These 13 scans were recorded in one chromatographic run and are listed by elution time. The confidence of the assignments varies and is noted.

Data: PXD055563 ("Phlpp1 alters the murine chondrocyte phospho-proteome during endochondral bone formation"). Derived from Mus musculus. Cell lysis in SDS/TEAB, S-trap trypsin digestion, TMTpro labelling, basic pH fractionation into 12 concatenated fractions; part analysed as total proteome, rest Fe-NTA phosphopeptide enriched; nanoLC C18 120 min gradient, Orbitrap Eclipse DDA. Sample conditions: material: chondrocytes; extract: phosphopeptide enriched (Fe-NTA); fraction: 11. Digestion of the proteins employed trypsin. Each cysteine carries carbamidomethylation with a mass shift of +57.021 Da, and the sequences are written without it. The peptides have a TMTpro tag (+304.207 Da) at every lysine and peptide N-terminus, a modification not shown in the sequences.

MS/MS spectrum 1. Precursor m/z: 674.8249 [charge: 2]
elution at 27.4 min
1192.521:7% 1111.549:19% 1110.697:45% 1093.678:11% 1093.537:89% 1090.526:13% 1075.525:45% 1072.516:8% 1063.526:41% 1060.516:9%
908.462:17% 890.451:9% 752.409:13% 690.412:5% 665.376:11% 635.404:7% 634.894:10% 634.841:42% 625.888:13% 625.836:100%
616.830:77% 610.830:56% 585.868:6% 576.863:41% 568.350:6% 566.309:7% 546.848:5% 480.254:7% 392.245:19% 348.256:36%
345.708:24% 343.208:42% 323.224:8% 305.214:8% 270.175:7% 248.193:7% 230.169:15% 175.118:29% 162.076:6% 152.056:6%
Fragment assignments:
175.12	y1
343.21	y3
392.25	b1
566.31	b3
665.38	b4
752.41	b5
908.46	b7-H3PO4
625.84	precursor-H3PO4 2+
305.21	whole tag
Interpretation: SSSVSSS(ph)PAR
Confidence in the match: strong, 85%
Also possible: SSSVSS(ph)SPAR (very weak, 10%)
The peaks do not settle the modification site.
From protein: Dachshund homolog 1 (Dach1, Q9QYB2); Measured neutral mass: 1347.635 Da

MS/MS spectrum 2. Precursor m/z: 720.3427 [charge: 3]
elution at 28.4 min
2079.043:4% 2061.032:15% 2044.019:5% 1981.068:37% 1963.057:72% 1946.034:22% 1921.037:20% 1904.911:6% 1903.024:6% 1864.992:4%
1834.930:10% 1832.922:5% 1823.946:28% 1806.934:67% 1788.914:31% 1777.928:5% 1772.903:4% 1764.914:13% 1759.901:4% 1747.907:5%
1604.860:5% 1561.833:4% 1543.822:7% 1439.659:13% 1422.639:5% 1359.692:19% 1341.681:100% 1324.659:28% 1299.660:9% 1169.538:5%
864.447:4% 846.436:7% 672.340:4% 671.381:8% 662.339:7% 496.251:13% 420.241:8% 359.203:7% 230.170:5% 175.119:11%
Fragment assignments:
175.12	y1
359.20	y3
420.24	b1
Interpretation: DAS(ph)SGKENRS(ph)PSR
Confidence in the match: weak, 45%
Also possible: DASS(ph)GKENRS(ph)PSR (very weak, 30%); DAS(ph)S(ph)GKENRSPSR (very weak, 10%)
The peaks do not settle the modification site.
Measured neutral mass: 2158.006 Da

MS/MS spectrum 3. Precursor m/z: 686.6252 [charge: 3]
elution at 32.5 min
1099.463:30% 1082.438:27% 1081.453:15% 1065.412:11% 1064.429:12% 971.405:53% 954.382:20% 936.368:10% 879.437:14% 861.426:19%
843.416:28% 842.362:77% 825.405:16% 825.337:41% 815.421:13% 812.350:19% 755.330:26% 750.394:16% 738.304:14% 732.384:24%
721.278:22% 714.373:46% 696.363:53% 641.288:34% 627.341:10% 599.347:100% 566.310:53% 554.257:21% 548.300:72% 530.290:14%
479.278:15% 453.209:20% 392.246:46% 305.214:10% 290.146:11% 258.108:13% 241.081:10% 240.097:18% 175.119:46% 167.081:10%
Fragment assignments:
175.12	y1
290.15	y2
453.21	y3
554.26	y4
641.29	y5
755.33	y6
842.36	y7
971.41	y8
1099.46	y9
392.25	b1
479.28	b2
738.30	y6-NH3
825.34	y7-NH3
954.38	y8-NH3
1081.45	y9-H2O
1082.44	y9-NH3
548.30	b3-H3PO4
732.38	b5-H3PO4
812.35	b5-H2O
861.43	b6-H3PO4
240.10	int EQ-H2O
258.11	int EQ
305.21	whole tag
Interpretation: SSS(ph)PSEQESNSTYDR
Confidence in the match: weak, 50%
Also possible: SSSPS(ph)EQESNSTYDR (weak, 45%)
The peaks do not settle the modification site.
From protein: Discoidin domain-containing receptor 2 (Ddr2, Q62371); Measured neutral mass: 2056.854 Da

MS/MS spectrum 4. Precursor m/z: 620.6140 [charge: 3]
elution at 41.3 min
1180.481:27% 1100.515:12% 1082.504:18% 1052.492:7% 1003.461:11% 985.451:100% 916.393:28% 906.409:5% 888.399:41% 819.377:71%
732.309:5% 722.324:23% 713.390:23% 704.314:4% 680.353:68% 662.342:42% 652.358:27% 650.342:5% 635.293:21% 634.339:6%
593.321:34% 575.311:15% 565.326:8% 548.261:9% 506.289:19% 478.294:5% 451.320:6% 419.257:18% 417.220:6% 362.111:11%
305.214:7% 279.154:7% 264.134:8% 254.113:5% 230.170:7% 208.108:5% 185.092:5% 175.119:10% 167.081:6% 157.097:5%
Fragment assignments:
175.12	y1
417.22	y3
548.26	y4
635.29	y5
722.32	y6
819.38	y7
1180.48	y10
419.26	b1
506.29	b2
593.32	b3
680.35	b4
704.31	y6-H2O
888.40	y8-H3PO4
985.45	y9-H3PO4
1082.50	y10-H3PO4
575.31	b3-H2O
662.34	b4-H2O
478.29	a2
565.33	a3
652.36	a4
157.10	int SP-CO
167.08	int SP-H2O
185.09	int SP
362.11	int PPS(ph)
305.21	whole tag
Interpretation: NSSSPPS(ph)PSSMNQR
Confidence in the match: moderate, 75%
Also possible: NSSS(ph)PPSPSSMNQR (very weak, 25%)
The peaks do not settle the modification site.
From protein: Interferon regulatory factor 2-binding protein 2 (Irf2bp2, E9Q1P8); Measured neutral mass: 1858.820 Da

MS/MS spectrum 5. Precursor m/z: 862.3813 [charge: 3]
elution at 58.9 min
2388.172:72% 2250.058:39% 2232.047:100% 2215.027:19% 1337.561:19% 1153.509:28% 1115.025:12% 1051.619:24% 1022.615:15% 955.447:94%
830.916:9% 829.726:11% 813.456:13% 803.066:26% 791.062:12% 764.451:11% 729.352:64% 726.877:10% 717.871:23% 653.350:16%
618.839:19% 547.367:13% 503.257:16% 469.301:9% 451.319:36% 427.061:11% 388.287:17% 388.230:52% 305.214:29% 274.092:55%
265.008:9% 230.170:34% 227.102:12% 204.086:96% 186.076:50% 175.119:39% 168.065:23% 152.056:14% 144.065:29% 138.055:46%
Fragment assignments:
175.12	y1
388.23	y3
503.26	y4
729.35	y6
955.45	y8
469.30	b3 2+
1153.51	y10-H3PO4
618.84	b6-H3PO4 2+
829.73	precursor-H3PO4 3+
305.21	whole tag
Interpretation: KAEDS(ph)DS(ph)EPEPEDNVR
Confidence in the match: strong, 90%
From protein: 5'-3' exoribonuclease 2 (Xrn2, Q9DBR1); Measured neutral mass: 2584.122 Da

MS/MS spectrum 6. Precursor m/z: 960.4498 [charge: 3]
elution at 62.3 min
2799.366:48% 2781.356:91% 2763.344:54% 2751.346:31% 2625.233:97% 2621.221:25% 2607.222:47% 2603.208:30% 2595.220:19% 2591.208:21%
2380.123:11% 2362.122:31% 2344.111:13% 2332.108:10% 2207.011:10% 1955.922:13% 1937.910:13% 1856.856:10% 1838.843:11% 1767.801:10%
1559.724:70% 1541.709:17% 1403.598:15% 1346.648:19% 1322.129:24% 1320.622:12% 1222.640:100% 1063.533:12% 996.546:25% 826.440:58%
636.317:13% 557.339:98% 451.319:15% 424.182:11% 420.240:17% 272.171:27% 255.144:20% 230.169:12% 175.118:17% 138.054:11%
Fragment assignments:
175.12	y1
272.17	y2
557.34	y5
826.44	y8
996.55	y10
1222.64	y12
420.24	b1
636.32	b3
1063.53	b7
1346.65	b10
255.14	y2-NH3
2362.12	y24-H3PO4
1559.72	b13-H3PO4
1856.86	b16-H3PO4
1955.92	b17-H3PO4
2607.22	b24-H3PO4
Interpretation: DSEAAERGPEGSS(ph)PEAVPGDATIPR
Confidence in the match: moderate, 80%
Also possible: DSEAAERGPEGS(ph)SPEAVPGDATIPR (very weak, 10%)
The peaks do not settle the modification site.
From protein: Polyamine-modulated factor 1 (Pmf1, Q9CPV5); Measured neutral mass: 2878.328 Da

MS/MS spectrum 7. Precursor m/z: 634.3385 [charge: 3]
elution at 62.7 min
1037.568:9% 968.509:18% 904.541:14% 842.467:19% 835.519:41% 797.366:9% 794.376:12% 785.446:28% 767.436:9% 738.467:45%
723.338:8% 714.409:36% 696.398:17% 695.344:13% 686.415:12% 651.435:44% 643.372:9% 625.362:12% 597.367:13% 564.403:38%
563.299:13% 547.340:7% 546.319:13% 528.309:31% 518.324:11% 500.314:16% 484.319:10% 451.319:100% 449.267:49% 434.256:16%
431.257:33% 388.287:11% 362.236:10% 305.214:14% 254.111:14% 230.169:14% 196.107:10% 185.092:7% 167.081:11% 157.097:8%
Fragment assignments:
451.32	y1
564.40	y2
651.44	y3
738.47	y4
835.52	y5
362.24	b1
449.27	b2
546.32	b3
643.37	b4
714.41	b5
785.45	b6
842.47	b7
904.54	y6-H3PO4
431.26	b2-H2O
528.31	b3-H2O
625.36	b4-H2O
696.40	b5-H2O
767.44	b6-H2O
968.51	b9-H3PO4
518.32	a3
686.42	a5
157.10	int SP-CO
167.08	int SP-H2O
185.09	int SP
305.21	whole tag
Interpretation: GSPPAAGGS(ph)PSSLK
Confidence in the match: very strong, 99%
From protein: Krueppel-like factor 3 (Klf3, Q60980); Measured neutral mass: 1899.994 Da

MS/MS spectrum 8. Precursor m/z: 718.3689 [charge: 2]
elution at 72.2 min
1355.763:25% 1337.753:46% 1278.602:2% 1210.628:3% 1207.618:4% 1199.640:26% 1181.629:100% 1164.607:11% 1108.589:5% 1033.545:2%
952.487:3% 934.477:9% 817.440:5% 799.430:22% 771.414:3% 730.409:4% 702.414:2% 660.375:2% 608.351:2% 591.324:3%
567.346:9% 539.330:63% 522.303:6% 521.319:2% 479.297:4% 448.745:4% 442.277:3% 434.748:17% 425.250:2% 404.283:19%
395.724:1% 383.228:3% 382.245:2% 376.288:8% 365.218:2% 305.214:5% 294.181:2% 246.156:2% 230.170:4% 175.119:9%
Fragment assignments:
175.12	y1
246.16	y2
442.28	y4
539.33	y5
404.28	b1
567.35	b2
730.41	b3
425.25	y4-NH3
522.30	y5-NH3
608.35	y6-H3PO4
771.41	y7-H3PO4
934.48	y8-H3PO4
799.43	b4-H3PO4
376.29	a1
702.41	a3
294.18	int PPV
365.22	int PPVA
305.21	whole tag
Interpretation: VYYS(ph)PPVAR
Confidence in the match: very strong, 99%
From protein: Microtubule cross-linking factor 2 (Mtcl2, E1U8D0); Measured neutral mass: 1434.723 Da

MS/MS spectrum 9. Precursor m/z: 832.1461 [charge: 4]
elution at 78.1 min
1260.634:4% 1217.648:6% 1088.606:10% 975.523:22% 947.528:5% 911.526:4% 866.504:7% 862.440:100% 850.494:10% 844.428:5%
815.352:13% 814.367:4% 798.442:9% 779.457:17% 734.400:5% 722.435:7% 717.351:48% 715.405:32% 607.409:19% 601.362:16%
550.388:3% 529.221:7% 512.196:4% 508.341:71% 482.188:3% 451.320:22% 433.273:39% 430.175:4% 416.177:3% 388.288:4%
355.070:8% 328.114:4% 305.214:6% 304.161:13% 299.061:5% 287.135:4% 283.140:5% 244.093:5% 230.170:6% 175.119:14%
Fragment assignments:
451.32	y1
508.34	y2
607.41	y3
722.44	y4
779.46	y5
850.49	y6
433.27	b1
601.36	b3
715.41	b4
862.44	b5
975.52	b6
1088.61	b7
1217.65	b8
798.44	b5-CH4SO
844.43	b5-H2O
911.53	b6-CH4SO
947.53	a6
244.09	int AGD
283.14	int PAN
287.14	int TGQ
416.18	int ETGQ
430.18	int PANM(ox)
305.21	whole tag
Interpretation: QPANM(ox)ILETGQESETTS(ph)EEAGDVGK
Confidence in the match: very weak, 25%
Also possible: QPANM(ox)ILETGQES(ph)ETTSEEAGDVGK (very weak, 25%); QPANM(ox)ILETGQESETT(ph)SEEAGDVGK (very weak, 15%); QPANM(ox)ILETGQESET(ph)TSEEAGDVGK (very weak, 15%); another sequence or form (very weak, 20%)
The peaks do not settle the modification site.
From protein: Transport and Golgi organization protein 1 homolog (Mia3, Q8BI84); Measured neutral mass: 3324.555 Da

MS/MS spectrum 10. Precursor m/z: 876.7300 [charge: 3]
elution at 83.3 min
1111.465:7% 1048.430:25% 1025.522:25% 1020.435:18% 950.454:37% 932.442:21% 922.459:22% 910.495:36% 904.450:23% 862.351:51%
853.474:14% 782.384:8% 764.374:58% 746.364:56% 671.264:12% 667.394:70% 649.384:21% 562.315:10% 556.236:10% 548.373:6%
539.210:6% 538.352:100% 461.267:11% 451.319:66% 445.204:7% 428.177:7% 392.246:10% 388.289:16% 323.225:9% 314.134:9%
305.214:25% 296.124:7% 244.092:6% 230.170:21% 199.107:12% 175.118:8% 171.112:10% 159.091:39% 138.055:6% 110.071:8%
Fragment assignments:
451.32	y1
538.35	y2
667.39	y3
853.47	y4
910.50	y5
1025.52	y6
392.25	b1
862.35	b5
1048.43	b6
649.38	y3-H2O
461.27	b2-H3PO4
562.32	b3-H3PO4
764.37	b5-H3PO4
950.45	b6-H3PO4
1020.44	a6
171.11	int PT-CO
199.11	int PT
244.09	int QD
296.12	int PTD-H2O
314.13	int PTD
428.18	int PTDN
556.24	int PTDNQ
671.26	int PTDNQD
159.09	immonium W
305.21	whole tag
Interpretation: SS(ph)TSDWPTDNQDGWESK
Confidence in the match: weak, 55%
Also possible: SSTS(ph)DWPTDNQDGWESK (very weak, 25%); SST(ph)SDWPTDNQDGWESK (very weak, 20%)
The peaks do not settle the modification site.
From protein: Histone acetyltransferase KAT6A (Kat6a, Q8BZ21); Measured neutral mass: 2627.168 Da

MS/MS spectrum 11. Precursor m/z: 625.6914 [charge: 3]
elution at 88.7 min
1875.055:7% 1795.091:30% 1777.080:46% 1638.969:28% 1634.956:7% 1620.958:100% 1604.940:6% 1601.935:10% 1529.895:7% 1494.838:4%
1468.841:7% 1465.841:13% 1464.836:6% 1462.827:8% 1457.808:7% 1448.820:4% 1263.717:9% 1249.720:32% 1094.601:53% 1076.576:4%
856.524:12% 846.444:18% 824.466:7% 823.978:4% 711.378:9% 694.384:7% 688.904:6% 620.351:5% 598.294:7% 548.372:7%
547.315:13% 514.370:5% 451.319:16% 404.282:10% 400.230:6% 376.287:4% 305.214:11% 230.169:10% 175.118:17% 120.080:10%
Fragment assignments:
175.12	y1
514.37	y4
856.52	y7
1263.72	b6-H3PO4
688.90	b7-H3PO4 2+
1875.06	precursor
305.21	whole tag
Interpretation: S(ph)KDNVELILR
Confidence in the match: strong, 90%
From protein: ARF GTPase-activating protein GIT2 (Git2, Q9JLQ2); Measured neutral mass: 1874.052 Da

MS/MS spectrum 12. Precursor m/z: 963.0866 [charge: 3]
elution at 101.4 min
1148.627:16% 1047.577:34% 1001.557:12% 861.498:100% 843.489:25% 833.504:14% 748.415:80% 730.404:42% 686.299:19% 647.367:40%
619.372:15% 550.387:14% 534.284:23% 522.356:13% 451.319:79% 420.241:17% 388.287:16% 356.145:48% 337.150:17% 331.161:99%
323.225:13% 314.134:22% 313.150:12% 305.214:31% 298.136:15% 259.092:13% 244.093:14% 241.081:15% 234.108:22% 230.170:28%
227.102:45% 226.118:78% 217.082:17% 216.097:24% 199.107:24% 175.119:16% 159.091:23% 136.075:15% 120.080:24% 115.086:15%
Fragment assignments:
234.11	y2
331.16	y3
686.30	y6
420.24	b1
534.28	b2
647.37	b3
748.42	b4
861.50	b5
1047.58	b6
1148.63	b7
216.10	y2-H2O
217.08	y2-NH3
313.15	y3-H2O
314.13	y3-NH3
730.40	b4-H2O
843.49	b5-H2O
619.37	a3
833.50	a5
199.11	int PE-CO
226.12	int PQ
227.10	int PE
241.08	int EE-H2O
244.09	int EGG
259.09	int EE
356.15	int PEE
159.09	immonium W
305.21	whole tag
Interpretation: DNLTLWTADS(ph)AGEEGGEAPEEPQS
Confidence in the match: strong, 85%
Also possible: another sequence or form (very weak, 15%)
From protein: 14-3-3 protein sigma (Sfn, O70456); Measured neutral mass: 2886.238 Da

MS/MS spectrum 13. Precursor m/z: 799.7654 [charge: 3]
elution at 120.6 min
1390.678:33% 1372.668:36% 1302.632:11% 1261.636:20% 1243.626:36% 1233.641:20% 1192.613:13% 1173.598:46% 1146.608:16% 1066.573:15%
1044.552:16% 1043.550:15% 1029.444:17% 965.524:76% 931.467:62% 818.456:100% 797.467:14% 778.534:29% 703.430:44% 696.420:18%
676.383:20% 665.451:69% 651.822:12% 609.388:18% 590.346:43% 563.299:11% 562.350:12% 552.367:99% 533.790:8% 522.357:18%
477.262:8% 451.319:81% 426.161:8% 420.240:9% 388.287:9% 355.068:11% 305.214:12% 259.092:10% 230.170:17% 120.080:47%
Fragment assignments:
451.32	y1
552.37	y2
665.45	y3
778.53	y4
420.24	b1
477.26	b2
590.35	b3
703.43	b4
818.46	b5
965.52	b6
1066.57	b7
1192.61	b9-H3PO4
562.35	a3
120.08	immonium F
305.21	whole tag
Interpretation: DGIIDFTS(ph)GSELLITK
Confidence in the match: weak, 55%
Also possible: DGIIDFTSGS(ph)ELLITK (weak, 45%)
The peaks do not settle the modification site.
From protein: Unconventional myosin-Ic (Myo1c, Q9WTI7); Measured neutral mass: 2396.274 Da